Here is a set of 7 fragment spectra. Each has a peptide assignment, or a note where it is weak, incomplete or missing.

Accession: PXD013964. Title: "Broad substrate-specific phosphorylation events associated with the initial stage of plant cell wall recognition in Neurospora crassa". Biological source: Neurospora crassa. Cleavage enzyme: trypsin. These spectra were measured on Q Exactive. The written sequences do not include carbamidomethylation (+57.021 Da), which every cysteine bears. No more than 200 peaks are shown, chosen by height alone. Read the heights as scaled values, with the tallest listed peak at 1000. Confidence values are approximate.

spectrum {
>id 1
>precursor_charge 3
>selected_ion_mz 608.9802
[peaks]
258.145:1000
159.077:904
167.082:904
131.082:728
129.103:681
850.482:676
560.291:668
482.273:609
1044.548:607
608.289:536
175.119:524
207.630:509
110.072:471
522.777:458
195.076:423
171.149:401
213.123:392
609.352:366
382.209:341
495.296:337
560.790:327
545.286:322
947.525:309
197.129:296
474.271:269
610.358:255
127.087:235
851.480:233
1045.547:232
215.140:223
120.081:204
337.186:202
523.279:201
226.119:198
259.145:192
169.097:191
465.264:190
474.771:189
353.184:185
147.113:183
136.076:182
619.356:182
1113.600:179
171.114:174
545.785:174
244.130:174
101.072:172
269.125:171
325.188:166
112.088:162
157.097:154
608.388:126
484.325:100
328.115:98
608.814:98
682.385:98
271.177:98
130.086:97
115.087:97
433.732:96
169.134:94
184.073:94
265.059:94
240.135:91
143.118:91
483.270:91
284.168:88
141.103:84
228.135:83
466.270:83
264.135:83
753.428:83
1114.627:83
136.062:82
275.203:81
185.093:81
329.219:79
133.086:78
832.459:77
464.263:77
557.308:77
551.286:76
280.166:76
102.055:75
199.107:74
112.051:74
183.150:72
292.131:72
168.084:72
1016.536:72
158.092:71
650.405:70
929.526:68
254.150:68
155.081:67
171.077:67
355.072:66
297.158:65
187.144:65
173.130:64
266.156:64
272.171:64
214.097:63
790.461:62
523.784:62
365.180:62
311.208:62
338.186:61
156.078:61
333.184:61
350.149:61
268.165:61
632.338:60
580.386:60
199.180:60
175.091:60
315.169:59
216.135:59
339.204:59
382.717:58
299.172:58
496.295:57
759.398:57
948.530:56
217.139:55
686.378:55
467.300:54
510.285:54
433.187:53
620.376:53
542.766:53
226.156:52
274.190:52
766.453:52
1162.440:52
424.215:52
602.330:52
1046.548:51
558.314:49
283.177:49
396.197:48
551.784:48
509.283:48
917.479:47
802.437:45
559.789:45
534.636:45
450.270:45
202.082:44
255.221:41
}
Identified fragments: 110.072 -> Imm-H; 129.103 -> y1-H2O; 130.086 -> y1-NH3; 131.082 -> a2; 147.113 -> y1; 159.077 -> b2; 226.119 -> int(VGS-H2O); 240.135 -> b3-H2O; 244.130 -> int(VGS); 258.145 -> b3; 284.168 -> y2; 333.184 -> y6-NH3^2; 339.204 -> b4-H2O; 353.184 -> int(PPAS); 464.263 -> y4-H2O; 465.264 -> y9-H2O^2; 466.270 -> int(PPASL); 474.271 -> y9^2; 474.771 -> y9^2+i; 482.273 -> y4; 557.308 -> y11-H3PO4^2; 682.385 -> y6; 753.428 -> y7; 832.459 -> y8-H2O; 850.482 -> y8; 851.480 -> y8+i; 929.526 -> y9-H2O; 947.525 -> y9; 948.530 -> y9+i; 1113.600 -> y11-H3PO4
Top hit: SAVVGSLPS(+79.97)PPASLPTHK 0.95
Intensity explained: 33%

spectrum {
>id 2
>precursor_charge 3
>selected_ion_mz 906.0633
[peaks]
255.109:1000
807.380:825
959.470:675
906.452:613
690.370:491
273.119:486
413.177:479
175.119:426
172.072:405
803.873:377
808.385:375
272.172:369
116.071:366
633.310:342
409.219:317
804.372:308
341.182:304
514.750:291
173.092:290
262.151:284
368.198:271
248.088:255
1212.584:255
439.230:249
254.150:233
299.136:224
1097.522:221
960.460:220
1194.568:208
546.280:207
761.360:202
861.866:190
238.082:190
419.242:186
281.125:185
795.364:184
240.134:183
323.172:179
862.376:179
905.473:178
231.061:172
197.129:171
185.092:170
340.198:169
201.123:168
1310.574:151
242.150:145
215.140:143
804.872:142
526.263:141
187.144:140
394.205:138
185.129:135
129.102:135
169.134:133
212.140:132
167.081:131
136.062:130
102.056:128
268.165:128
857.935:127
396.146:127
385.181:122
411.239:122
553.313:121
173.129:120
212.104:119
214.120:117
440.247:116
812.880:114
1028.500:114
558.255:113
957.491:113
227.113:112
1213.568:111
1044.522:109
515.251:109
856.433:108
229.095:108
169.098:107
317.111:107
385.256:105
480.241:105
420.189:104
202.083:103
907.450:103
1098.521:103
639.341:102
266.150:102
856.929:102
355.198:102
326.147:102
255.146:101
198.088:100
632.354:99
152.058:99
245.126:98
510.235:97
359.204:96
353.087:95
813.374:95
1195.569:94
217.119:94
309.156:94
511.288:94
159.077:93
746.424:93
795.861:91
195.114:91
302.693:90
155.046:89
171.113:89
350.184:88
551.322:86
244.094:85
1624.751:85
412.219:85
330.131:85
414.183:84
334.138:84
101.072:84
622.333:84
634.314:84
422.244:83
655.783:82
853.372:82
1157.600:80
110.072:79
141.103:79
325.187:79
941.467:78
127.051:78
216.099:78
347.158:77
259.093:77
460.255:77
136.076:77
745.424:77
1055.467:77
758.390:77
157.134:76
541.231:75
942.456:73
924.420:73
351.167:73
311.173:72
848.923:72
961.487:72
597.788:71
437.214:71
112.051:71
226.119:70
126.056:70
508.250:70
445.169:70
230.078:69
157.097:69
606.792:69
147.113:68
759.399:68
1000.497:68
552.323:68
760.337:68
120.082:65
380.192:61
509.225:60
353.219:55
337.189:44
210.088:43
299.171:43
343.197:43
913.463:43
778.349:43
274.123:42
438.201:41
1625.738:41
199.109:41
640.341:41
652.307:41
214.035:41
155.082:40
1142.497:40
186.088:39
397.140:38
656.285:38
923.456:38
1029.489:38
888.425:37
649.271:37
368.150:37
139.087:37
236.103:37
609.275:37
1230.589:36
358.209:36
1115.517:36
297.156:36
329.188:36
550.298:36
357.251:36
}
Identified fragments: 101.072 -> Imm-Q; 110.072 -> Imm-H; 120.082 -> Imm-F; 155.046 -> b2-NH3; 172.072 -> b2; 175.119 -> y1; 245.126 -> a3; 255.109 -> b3-H2O; 262.151 -> y2; 273.119 -> b3; 274.123 -> b3+i; 281.125 -> int(PSN-H2O); 299.136 -> int(PSN); 326.147 -> int(NNP); 343.197 -> int(ASIA); 409.219 -> y3; 413.177 -> int(PSNN); 414.183 -> int(PSNN)+i; 439.230 -> b5-H2O; 480.241 -> y8^2; 510.235 -> int(PSNNP); 514.750 -> y9-H3PO4^2; 515.251 -> y9-H3PO4^2+i; 526.263 -> b6-H2O; 546.280 -> y4; 606.792 -> y11-H3PO4^2; 633.310 -> y5; 634.314 -> y5+i; 639.341 -> b7-H2O; 640.341 -> b7-H2O+i; 655.783 -> y11^2; 656.285 -> y11^2+i; 812.880 -> y15-H3PO4^2; 861.866 -> y15^2; 941.467 -> y8-H2O; 959.470 -> y8; 1028.500 -> y9-H3PO4; 1115.517 -> y10-H3PO4; 1212.584 -> y11-H3PO4; 1624.751 -> y15-H3PO4
Top hit: GNTLASIAS(+79.97)VPSNNPSS(+79.97)PTQSHFSR 0.55; alternatively GNTLAS(+79.97)IASVPSNNPSS(+79.97)PTQSHFSR 0.35; alternatively GNT(+79.97)LASIASVPSNNPSS(+79.97)PTQSHFSR 0.05

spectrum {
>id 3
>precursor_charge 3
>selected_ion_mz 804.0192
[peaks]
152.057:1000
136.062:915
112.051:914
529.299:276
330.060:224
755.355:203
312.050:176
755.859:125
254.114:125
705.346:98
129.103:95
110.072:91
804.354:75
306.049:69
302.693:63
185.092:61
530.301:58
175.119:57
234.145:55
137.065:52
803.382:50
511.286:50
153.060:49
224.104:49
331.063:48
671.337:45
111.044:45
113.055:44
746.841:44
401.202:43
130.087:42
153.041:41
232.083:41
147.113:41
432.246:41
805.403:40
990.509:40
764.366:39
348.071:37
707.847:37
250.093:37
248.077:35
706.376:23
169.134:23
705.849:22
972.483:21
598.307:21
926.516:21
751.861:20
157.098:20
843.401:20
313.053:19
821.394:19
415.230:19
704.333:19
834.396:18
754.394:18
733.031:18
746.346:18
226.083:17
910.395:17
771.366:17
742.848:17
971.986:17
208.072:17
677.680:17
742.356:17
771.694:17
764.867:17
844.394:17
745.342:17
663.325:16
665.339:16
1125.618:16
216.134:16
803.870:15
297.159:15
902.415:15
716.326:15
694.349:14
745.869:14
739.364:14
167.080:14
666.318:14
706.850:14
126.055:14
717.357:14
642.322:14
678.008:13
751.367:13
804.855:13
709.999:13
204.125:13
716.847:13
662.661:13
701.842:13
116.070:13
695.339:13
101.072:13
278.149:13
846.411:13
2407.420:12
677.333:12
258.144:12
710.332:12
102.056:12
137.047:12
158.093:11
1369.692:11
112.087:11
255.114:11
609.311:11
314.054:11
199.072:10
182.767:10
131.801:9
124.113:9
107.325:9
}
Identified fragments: 110.072 -> Imm-H; 112.087 -> Imm-R-NH3; 129.103 -> y1-H2O; 130.087 -> y1-NH3; 147.113 -> y1; 157.098 -> a2; 167.080 -> b2-H2O; 185.092 -> b2; 216.134 -> y2-H2O; 234.145 -> y2; 254.114 -> b3-H3PO4; 432.246 -> y4; 511.286 -> y5-H2O; 529.299 -> y5; 530.301 -> y5+i; 771.366 -> p-H3PO4^3; 771.694 -> p-H3PO4^3+i
Top hit: SPS(+79.97)PVRSPVSSSGGHNTS(+79.97)PPTSK 0.25; alternatively SPSPVRSPVSSSGGHNT(+79.97)S(+79.97)PPTSK 0.10; alternatively SPSPVRS(+79.97)PVSSSGGHNTS(+79.97)PPTSK 0.05; alternatively SPSPVRSPVS(+79.97)SSGGHNTS(+79.97)PPTSK 0.05

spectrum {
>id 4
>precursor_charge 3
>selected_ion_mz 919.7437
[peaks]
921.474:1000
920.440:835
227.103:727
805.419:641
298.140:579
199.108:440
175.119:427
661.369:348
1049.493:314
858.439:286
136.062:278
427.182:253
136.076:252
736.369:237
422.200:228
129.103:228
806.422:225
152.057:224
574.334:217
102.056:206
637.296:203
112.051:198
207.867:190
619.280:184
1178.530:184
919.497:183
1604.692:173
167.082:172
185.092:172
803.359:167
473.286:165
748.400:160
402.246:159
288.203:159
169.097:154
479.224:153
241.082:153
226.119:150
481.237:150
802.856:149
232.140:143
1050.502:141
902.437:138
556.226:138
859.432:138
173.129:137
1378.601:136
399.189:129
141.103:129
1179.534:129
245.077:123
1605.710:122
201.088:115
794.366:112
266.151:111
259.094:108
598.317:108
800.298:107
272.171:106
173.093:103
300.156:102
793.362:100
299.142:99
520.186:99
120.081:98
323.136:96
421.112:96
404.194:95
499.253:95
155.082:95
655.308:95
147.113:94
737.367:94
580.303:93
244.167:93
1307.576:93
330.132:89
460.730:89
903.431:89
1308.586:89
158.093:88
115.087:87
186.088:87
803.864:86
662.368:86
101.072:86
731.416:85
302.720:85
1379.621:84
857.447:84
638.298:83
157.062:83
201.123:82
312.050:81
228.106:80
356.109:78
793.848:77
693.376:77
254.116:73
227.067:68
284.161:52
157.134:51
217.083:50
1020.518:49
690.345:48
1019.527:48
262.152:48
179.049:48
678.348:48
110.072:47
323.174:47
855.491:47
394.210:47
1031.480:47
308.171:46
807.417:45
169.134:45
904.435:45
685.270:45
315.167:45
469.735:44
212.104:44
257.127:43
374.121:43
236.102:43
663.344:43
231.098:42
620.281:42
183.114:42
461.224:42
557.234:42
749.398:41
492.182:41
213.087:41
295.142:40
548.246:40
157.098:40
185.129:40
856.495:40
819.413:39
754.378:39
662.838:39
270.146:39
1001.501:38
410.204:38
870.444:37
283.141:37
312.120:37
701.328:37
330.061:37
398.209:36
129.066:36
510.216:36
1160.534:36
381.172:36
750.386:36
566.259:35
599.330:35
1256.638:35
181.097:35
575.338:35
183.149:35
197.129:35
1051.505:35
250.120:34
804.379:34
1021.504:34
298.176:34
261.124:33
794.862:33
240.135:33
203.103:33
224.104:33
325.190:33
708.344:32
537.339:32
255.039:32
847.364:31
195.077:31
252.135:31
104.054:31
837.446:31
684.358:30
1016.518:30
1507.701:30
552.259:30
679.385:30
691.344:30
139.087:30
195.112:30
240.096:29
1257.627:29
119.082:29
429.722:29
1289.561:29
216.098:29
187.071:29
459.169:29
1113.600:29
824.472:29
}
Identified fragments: 102.056 -> Imm-E; 157.062 -> b2-H3PO4; 158.093 -> y1-NH3; 175.119 -> y1; 216.098 -> int(GSA); 254.116 -> b3-H3PO4; 255.039 -> b2; 266.151 -> int(PSV-H2O); 284.161 -> int(PSV); 288.203 -> y2; 298.140 -> int(PEA); 298.176 -> int(TVP); 299.142 -> int(PEA)+i; 312.120 -> int(EAE-H2O); 315.167 -> int(VGSA); 330.132 -> int(EAE); 356.109 -> int(EED-H2O); 374.121 -> int(EED); 394.210 -> y8-H2O^2; 402.246 -> y3; 421.112 -> b4-H2O; 427.182 -> int(PEAE); 460.730 -> y9^2; 473.286 -> y4; 499.253 -> int(PSVGSA); 520.186 -> b5-H2O; 556.226 -> int(PEAEE); 557.234 -> int(PEAEE)+i; 574.334 -> y5; 575.338 -> y5+i; 655.308 -> b8-H3PO4; 661.369 -> y6; 662.368 -> y6+i; 685.270 -> int(PEAEEE); 748.400 -> y7; 749.398 -> y7+i; 754.378 -> b9-H3PO4; 793.848 -> y15-H2O^2; 802.856 -> y15^2; 803.359 -> y15^2+i; 803.864 -> y15^2+2i; 805.419 -> y8; 806.422 -> y8+i; 902.437 -> y9-H2O; 1031.480 -> y10-H2O; 1049.493 -> y10; 1050.502 -> y10+i; 1051.505 -> y10+2i; 1160.534 -> y11-H2O; 1178.530 -> y11; 1179.534 -> y11+i; 1289.561 -> y12-H2O; 1307.576 -> y12; 1308.586 -> y12+i; 1378.601 -> y13; 1379.621 -> b14; 1604.692 -> y15
Top hit: SS(+79.97)PSVGSAVTTVPEAEEEDGSSTANLR 0.85; alternatively S(+79.97)SPSVGSAVTTVPEAEEEDGSSTANLR 0.05
Intensity explained: 35%

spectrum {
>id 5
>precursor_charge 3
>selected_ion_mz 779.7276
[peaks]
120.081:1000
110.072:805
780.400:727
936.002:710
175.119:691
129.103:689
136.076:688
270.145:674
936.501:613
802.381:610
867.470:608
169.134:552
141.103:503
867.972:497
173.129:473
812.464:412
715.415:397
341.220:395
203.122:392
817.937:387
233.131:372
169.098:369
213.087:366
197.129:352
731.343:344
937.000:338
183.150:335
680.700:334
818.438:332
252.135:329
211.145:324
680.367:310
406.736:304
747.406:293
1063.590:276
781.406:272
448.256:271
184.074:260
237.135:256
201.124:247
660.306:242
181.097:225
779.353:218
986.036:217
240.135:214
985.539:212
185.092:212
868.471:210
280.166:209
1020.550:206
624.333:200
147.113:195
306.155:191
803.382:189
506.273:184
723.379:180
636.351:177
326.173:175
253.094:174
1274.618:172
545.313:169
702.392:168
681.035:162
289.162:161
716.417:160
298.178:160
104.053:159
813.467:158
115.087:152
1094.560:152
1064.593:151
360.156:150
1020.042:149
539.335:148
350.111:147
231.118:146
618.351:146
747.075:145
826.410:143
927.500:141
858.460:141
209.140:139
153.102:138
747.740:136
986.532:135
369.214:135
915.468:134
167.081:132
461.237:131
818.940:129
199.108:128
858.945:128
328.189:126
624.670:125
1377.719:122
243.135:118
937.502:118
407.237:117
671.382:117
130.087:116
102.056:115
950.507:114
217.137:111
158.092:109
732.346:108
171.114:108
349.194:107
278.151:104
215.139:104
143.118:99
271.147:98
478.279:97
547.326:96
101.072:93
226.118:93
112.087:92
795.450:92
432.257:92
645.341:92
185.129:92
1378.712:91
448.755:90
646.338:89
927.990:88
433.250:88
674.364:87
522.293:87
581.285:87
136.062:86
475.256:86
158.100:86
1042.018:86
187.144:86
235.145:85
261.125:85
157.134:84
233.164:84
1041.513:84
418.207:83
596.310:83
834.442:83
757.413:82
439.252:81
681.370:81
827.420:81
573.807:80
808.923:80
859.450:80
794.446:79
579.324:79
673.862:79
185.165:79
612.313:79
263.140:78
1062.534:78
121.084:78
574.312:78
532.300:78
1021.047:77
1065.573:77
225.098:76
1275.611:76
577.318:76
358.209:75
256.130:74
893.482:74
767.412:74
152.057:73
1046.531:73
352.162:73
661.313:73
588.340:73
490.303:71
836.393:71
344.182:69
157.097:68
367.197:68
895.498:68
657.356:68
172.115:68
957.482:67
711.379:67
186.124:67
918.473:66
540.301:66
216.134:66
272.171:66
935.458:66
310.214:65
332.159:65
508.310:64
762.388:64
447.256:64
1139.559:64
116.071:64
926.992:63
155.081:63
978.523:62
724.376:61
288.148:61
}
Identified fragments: 110.072 -> Imm-H; 112.087 -> Imm-R-NH3; 120.081 -> Imm-F; 121.084 -> Imm-F+i; 158.092 -> y1-NH3; 173.129 -> a2; 175.119 -> y1; 201.124 -> b2; 270.145 -> b3-H3PO4; 271.147 -> b3-H3PO4+i; 350.111 -> b3-H2O; 352.162 -> b6^2; 358.209 -> y3-NH3; 369.214 -> b4-H3PO4; 432.257 -> y4; 506.273 -> b5-H3PO4; 579.324 -> y5; 636.351 -> y6; 657.356 -> y20^3; 673.862 -> b14-H3PO4^2; 674.364 -> b14-H3PO4^2+i; 723.379 -> y7; 724.376 -> y7+i; 747.075 -> p-H3PO4^3; 747.406 -> p-H3PO4^3+i; 747.740 -> p-H3PO4^3+2i; 762.388 -> y8-H2O; 767.412 -> y16^2; 808.923 -> y17-H2O^2; 817.937 -> y17^2; 818.438 -> y17^2+i; 818.940 -> y17^2+2i; 858.460 -> y18-H2O^2; 867.470 -> y18^2; 867.972 -> y18^2+i; 868.471 -> y18^2+2i; 893.482 -> y9; 926.992 -> y19-H2O^2; 936.002 -> y19^2; 936.501 -> y19^2+i; 937.000 -> y19^2+2i; 937.502 -> y19^2+3i; 950.507 -> y10; 985.539 -> y20^2; 986.036 -> y20^2+i; 986.532 -> y20^2+2i; 1020.042 -> y21-H3PO4^2; 1020.550 -> y21-H3PO4^2+i; 1021.047 -> y21-H3PO4^2+2i; 1094.560 -> y12; 1377.719 -> y15; 1378.712 -> y15+i
Top hit: SLS(+79.97)VHVTRPSVGSGIGSGFGSIR 0.85; alternatively S(+79.97)LSVHVTRPSVGSGIGSGFGSIR 0.15
Intensity explained: 34%
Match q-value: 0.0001

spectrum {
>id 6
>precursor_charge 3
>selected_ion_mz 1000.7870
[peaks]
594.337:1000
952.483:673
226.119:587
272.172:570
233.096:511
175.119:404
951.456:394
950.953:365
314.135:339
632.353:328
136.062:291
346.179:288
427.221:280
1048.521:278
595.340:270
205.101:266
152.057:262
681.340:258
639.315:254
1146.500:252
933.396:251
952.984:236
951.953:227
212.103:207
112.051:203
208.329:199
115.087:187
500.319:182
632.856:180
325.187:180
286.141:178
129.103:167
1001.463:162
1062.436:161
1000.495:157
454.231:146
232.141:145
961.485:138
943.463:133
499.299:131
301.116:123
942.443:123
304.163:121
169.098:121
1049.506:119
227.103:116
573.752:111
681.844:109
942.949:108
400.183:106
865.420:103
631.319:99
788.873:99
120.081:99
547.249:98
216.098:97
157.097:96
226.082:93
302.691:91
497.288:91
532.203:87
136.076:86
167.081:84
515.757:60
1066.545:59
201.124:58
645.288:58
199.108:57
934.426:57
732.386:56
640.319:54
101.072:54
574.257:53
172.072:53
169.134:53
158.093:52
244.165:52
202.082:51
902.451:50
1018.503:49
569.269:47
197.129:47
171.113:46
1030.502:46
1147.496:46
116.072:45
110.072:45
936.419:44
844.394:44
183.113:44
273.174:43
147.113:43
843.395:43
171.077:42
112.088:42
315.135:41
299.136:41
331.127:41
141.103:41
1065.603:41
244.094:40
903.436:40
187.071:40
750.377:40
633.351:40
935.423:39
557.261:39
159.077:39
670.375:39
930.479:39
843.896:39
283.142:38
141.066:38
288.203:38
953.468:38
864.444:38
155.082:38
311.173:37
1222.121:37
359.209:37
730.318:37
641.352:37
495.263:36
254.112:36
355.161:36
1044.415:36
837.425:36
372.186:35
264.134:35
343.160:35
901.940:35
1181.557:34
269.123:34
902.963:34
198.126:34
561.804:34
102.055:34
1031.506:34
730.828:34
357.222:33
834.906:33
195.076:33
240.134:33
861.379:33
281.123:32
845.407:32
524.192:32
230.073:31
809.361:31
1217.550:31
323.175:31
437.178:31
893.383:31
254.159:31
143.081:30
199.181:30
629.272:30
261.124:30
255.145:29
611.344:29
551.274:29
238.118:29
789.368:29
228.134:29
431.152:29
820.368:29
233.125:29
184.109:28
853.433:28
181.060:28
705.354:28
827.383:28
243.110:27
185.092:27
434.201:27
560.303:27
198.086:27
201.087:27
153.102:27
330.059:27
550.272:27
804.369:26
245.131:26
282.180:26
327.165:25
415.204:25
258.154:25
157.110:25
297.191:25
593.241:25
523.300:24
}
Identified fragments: 101.072 -> Imm-Q; 102.055 -> Imm-E; 112.088 -> Imm-R-NH3; 157.110 -> y1-H2O; 158.093 -> y1-NH3; 175.119 -> y1; 205.101 -> a2; 233.096 -> b2; 255.145 -> y2-NH3; 272.172 -> y2; 273.174 -> y2+i; 281.123 -> int(PNS-H2O); 283.142 -> int(NAP); 299.136 -> int(PNS); 323.175 -> int(PPQ); 325.187 -> int(PQV); 343.160 -> int(VEN); 346.179 -> b3; 355.161 -> int(EPQ); 431.152 -> int(NSND); 454.231 -> int(EPQV); 497.288 -> y4; 573.752 -> y10^2; 574.257 -> y10^2+i; 594.337 -> y5; 595.340 -> y5+i; 639.315 -> int(PQVENA); 640.319 -> int(PQVENA)+i; 837.425 -> y8-H3PO4; 1048.521 -> y10-H3PO4; 1146.500 -> y10; 1147.496 -> y10+i
Top hit: TMILTNSNDPEPQVENAPNSSS(+79.97)PPQPR 0.50; alternatively TMILTNSNDPEPQVENAPNSS(+79.97)SPPQPR 0.20; alternatively TMILTNSNDPEPQVENAPNS(+79.97)SSPPQPR 0.20

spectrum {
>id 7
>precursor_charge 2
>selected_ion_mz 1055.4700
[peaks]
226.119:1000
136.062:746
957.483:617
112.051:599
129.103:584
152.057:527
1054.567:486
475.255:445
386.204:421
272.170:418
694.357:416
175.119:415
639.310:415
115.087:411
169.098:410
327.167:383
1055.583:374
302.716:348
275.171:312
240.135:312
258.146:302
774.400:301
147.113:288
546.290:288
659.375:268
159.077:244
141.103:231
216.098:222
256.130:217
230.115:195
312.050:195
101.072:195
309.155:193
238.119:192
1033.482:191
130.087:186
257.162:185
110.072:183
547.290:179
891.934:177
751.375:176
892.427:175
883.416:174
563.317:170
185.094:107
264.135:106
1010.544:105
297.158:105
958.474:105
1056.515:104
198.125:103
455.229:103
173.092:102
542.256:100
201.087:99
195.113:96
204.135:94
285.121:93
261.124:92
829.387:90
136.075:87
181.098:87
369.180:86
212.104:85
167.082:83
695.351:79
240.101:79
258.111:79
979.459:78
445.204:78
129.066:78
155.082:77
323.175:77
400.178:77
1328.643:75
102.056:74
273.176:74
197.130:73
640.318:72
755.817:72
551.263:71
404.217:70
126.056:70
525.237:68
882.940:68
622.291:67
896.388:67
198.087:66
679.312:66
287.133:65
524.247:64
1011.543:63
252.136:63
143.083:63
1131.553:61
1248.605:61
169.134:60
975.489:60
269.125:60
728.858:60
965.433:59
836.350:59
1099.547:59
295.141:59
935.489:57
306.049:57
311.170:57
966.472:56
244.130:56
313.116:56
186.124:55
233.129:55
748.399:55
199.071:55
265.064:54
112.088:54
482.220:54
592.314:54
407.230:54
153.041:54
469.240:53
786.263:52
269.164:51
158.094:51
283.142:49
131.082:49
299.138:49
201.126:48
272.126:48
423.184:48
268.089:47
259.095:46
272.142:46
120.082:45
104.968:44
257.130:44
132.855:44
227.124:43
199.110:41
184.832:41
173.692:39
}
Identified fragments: 101.072 -> Imm-Q; 102.056 -> Imm-E; 129.103 -> y1-H2O; 130.087 -> y1-NH3; 131.082 -> a2; 147.113 -> y1; 159.077 -> b2; 212.104 -> b3-H2O; 230.115 -> b3; 240.135 -> int(AAP); 257.162 -> y2-H2O; 258.146 -> y2-NH3; 272.126 -> int(AAE); 275.171 -> y2; 297.158 -> int(APQ); 309.155 -> b4-H2O; 327.167 -> b4; 386.204 -> y3-H2O; 404.217 -> y3; 455.229 -> b5; 475.255 -> y4; 546.290 -> y5; 547.290 -> y5+i; 659.375 -> y6; 728.858 -> y13-H3PO4^2; 774.400 -> y7; 891.934 -> y16-H3PO4^2; 1131.553 -> y10; 1328.643 -> y12-H3PO4
Top hit: SAAPQTQS(+79.97)QDEIDLAAEQK 0.85; alternatively SAAPQT(+79.97)QSQDEIDLAAEQK 0.10
Intensity explained: 29%